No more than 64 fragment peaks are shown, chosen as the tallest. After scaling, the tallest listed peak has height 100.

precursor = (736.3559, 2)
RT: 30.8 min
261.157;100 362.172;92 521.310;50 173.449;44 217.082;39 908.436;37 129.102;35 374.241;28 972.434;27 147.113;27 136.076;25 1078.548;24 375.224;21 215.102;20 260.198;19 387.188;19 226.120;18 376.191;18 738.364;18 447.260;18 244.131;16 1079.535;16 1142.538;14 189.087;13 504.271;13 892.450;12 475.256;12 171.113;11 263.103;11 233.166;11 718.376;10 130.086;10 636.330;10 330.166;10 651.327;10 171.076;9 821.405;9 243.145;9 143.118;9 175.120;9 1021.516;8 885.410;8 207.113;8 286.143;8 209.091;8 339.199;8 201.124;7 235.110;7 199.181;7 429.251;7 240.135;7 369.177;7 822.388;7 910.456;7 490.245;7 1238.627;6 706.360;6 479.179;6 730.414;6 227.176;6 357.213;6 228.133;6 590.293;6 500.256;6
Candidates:
1. TDLGLSM[+15.9949]SFEDLK (99%)
Modifications: oxidation on M7
Calculated mass: 1470.6912 Da
Error: +4.1 ppm
Intensity explained: 36%
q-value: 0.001
Protein match: Phosphoribosylformylglycinamidine synthase (purL, D5RA32)
Residues: 186-198
Taxon: Fusobacterium nucleatum
Residues the ladder does not order: T1-D2
Annotated peaks: y1-H2O (129.102), y1-NH3 (130.086), y1 (147.113), a2 (189.087), b2 (217.082), y2 (260.198), b3 (330.166), y3-H2O (357.213), b4-H2O (369.177), y3 (375.224), b4 (387.188), internal-SFED (479.179), y4 (504.271), y5 (651.327), y6 (738.364), y7-CH4SO (821.405), y7 (885.410), y8-CH4SO (908.436), y8 (972.434), y9-CH4SO (1021.516), y10-CH4SO (1078.548), y10 (1142.538)

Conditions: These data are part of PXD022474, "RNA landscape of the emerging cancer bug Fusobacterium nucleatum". This sample is of Fusobacterium nucleatum subsp. nucleatum ATCC 23726 origin. The sample: strain: ATCC 23726. The peptides come from proteins digested with trypsin. MS/MS on Orbitrap Fusion, fragmentation by HCD.